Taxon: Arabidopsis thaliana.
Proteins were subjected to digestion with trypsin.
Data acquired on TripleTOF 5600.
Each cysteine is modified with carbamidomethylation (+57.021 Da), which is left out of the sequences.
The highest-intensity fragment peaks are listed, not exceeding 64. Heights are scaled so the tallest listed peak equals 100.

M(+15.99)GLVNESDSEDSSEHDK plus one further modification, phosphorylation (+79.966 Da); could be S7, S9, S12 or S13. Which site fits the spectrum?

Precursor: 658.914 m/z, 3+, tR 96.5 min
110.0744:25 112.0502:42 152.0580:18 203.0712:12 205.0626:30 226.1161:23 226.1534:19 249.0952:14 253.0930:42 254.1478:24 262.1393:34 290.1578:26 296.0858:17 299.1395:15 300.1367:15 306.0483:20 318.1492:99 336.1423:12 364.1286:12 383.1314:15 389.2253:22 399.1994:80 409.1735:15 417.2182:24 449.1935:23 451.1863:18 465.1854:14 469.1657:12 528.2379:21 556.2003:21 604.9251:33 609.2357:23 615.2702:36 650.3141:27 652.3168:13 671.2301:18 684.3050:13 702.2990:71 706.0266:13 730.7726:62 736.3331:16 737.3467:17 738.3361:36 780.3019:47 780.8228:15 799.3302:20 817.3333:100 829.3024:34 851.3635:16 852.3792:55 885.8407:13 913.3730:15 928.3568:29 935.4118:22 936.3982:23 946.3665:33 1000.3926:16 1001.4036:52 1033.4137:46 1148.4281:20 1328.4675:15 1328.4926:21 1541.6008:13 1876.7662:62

Modification at S7 explains y9+ at 1033.4137 and y10+ at 1148.4281; modification at S9 does not. Localization to S7 is in line with y6+ at 702.2990, y7+ at 817.3333 and y9+ at 1033.4137; localization to S12 is not. The modification must be on S7, not on S13, to fit y6+ at 702.2990, y7+ at 817.3333 and y9+ at 1033.4137. The modified site is S7, giving M(+15.99)GLVNES(+79.97)DSEDSSEHDK.

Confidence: 99%
Peak assignments:
- b2+, 205.0626
- int. HD, 253.0930
- b3-CH4SO+, 254.1478
- y2+, 262.1393
- a3+, 290.1578
- y5-H2O++, 299.1395
- b3-H2O+, 300.1367
- b3+, 318.1492
- a4+, 389.2253
- y3+, 399.1994
- y7++, 409.1735
- b4+, 417.2182
- y8-NH3++, 465.1854
- int. SEHD, 469.1657
- y4+, 528.2379
- y11-H3PO4++, 609.2357
- y5+, 615.2702
- y6-H2O+, 684.3050
- y6+, 702.2990
- y13-H3PO4++, 730.7726
- y14-H3PO4++, 780.3019
- y7-H2O+, 799.3302
- y7+, 817.3333
- y14++, 829.3024
- y15++, 885.8407
- y8-H2O+, 928.3568
- y8+, 946.3665
- y9+, 1033.4137
- y10+, 1148.4281